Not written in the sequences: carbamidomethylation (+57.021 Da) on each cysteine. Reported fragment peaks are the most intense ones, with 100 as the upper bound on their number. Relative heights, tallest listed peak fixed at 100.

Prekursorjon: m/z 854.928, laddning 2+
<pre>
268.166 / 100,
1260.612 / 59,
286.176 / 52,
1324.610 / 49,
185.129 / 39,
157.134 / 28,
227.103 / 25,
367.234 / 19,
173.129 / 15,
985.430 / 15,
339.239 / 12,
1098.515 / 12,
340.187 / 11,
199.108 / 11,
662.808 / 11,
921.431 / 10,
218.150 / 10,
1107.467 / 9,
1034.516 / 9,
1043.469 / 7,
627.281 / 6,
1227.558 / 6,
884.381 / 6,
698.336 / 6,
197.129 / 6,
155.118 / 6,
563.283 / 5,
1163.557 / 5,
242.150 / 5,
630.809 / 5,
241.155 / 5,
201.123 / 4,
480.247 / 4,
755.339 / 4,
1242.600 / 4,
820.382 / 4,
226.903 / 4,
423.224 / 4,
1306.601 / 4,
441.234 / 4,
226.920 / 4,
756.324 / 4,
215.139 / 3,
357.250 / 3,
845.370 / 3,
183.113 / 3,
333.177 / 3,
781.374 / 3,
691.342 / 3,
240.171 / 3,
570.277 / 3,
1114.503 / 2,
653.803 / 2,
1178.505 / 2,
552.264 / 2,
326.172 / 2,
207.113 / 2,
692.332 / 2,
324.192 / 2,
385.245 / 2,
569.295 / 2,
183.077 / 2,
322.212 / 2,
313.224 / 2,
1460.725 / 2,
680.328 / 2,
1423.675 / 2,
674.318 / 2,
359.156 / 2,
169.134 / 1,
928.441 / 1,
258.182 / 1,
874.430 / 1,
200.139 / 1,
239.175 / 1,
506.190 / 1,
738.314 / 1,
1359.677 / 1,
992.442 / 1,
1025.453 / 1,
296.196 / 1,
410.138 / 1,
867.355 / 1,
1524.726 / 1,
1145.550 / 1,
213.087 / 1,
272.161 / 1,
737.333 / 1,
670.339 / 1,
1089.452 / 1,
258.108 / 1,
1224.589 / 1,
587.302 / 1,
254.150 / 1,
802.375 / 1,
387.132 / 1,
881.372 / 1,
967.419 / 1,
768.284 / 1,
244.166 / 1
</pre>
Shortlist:
1. ALTVPELTQEM(ox)FDAK [0.99]
Mods: oxidation on M11
Molecular formula: C75H121N17O26S
Monoisotopic mass: 1707.8389 Da
Matched intensity: 80%
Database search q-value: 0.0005
Protein match: Tubulin beta chain (A4D0I1)
Observed mass: 1707.841 Da
Stretches of unproven order: A1-L2, A14-K15
Peaks accounted for: 157.134 [a2] | 169.134 [internal-VP-CO] | 185.129 [b2] | 197.129 [internal-VP] | 199.108 [internal-PE-CO] | 200.139 [y2-H2O] | 201.123 [y2-NH3] | 215.139 [internal-LT] | 218.150 [y2] | 227.103 [internal-PE] | 258.108 [internal-QE] | 258.182 [a3] | 268.166 [b3-H2O] | 286.176 [b3] | 326.172 [internal-VPE] | 333.177 [y3] | 340.187 [internal-PEL] | 357.250 [a4] | 359.156 [internal-TQE] | 367.234 [b4-H2O] | 385.245 [b4] | 410.138 [internal-M(ox)FD] | 441.234 [internal-PELT] | 480.247 [y4] | 506.190 [internal-TQEM(ox)] | 563.283 [y5-CH4SO] | 569.295 [internal-PELTQ] | 627.281 [y5] | 630.809 [y11-CH4SO²⁺] | 653.803 [y11-H2O²⁺] | 662.808 [y11²⁺] | 698.336 [internal-PELTQE] | 738.314 [y6-H2O] | 756.324 [y6] | 820.382 [y7-CH4SO] | 867.355 [y7-NH3] | 884.381 [y7] | 921.431 [y8-CH4SO] | 967.419 [y8-H2O] | 985.430 [y8] | 1034.516 [y9-CH4SO] | 1098.515 [y9] | 1163.557 [y10-CH4SO] | 1227.558 [y10] | 1260.612 [y11-CH4SO] | 1306.601 [y11-H2O] | 1324.610 [y11] | 1359.677 [y12-CH4SO] | 1423.675 [y12] | 1460.725 [y13-CH4SO] | 1524.726 [y13]

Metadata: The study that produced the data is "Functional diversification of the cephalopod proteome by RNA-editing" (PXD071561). Organism of origin: Doryteuthis pealeii. Peptides were generated by digestion with trypsin. Spectra from Orbitrap Exploris 480, fragmentation method HCD.